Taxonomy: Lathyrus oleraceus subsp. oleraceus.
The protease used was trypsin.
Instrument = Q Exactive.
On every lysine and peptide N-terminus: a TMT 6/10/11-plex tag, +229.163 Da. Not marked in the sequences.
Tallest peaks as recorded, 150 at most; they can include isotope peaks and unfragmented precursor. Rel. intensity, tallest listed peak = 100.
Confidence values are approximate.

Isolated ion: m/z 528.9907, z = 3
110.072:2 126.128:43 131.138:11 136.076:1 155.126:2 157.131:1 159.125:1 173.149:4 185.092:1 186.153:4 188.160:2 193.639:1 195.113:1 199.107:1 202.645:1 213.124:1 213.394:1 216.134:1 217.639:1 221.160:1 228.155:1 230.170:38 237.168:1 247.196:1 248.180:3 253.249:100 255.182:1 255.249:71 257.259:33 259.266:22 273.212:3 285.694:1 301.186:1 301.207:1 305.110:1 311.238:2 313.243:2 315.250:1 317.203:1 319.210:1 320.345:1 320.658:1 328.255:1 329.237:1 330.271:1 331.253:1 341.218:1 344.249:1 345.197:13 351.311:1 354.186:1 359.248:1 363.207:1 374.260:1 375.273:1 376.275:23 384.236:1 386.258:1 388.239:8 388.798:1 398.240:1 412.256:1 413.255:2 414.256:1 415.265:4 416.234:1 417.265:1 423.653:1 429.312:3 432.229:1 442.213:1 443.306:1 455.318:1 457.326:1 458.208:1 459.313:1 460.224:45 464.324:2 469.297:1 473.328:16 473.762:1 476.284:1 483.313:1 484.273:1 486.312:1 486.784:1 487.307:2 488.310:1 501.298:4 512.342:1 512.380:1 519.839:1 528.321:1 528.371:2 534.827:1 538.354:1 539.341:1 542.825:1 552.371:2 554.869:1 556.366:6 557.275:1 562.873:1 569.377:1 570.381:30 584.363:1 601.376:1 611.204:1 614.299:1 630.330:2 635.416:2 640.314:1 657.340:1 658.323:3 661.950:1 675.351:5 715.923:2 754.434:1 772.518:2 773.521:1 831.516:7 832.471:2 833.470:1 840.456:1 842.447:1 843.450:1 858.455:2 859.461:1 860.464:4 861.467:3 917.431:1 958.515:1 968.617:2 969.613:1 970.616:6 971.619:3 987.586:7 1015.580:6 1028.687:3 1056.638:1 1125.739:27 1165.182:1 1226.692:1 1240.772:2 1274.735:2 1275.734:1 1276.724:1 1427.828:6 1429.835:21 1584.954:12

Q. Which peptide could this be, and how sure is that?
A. DDPTKPPK
Est. probability: 0.99
Alternative assignments: n/a

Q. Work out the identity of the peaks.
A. 460.22: b2, 126.13: reporter ion, 230.17: cleaved tag, 570.38: y3, 1125.74: y6, 376.28: y1, 473.33: y2, 345.20: b1, 1584.95: p, 131.14: reporter ion, 987.59: a5, 1015.58: b5, 556.37: internal PTK, 1028.69: y5, 658.32: b4, 464.32: y4++, 1240.77: y7, 552.37: y3-H2O, 630.33: a4, 640.31: b4-H2O, 455.32: y2-H2O, 442.21: b2-H2O, 538.35: internal PTK-H2O, 557.28: b3, 285.69: y3++, 432.23: a2, 317.20: a1, 359.25: y1-NH3, 237.17: y2++

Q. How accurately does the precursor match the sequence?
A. The mass error is +0.7 ppm, as the calculated m/z is 528.9903.

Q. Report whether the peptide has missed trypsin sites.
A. It has none.

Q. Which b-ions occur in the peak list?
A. b1, b2, b3, b4 and b5.